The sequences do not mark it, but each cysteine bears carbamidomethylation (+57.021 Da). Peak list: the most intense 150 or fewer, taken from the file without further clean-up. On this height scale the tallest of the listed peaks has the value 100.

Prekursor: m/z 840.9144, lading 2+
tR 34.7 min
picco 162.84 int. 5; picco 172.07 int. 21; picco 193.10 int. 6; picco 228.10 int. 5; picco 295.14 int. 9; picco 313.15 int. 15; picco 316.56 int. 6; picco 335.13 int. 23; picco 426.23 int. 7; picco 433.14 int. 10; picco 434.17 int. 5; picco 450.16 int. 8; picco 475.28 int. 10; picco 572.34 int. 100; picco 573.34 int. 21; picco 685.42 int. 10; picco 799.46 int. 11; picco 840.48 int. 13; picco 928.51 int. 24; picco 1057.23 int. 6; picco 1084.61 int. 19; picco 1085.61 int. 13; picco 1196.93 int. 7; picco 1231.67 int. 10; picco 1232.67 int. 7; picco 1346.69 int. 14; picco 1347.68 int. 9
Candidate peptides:
1. NGYDFGVENIPSQIK, 99%
Modifications: none
Elemental formula: C75H113N19O25
Calculated mass: 1679.8155 Da
Mass error: -0.7 ppm
Cleavages seen: 9 of 14
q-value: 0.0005
Order taken from the database: N1-G2, G6-V7, S12-K15
Fragment ions:
b2 172.07
int PSQ-H2O 295.14
int PSQ 313.15
b3 335.13
int IPSQ 426.23
b4-NH3 433.14
b4 450.16
y4 475.28
y5 572.34
y5 isotope 573.34
y6 685.42
y7 799.46
y8 928.51
y10 1084.61
y10 isotope 1085.61
y11 1231.67
y11 isotope 1232.67
y12 1346.69
y12 isotope 1347.68

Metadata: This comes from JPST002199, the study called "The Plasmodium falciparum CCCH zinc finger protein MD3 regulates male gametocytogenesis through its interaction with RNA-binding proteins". The enzyme used for digestion was trypsin. Frag. method: HCD.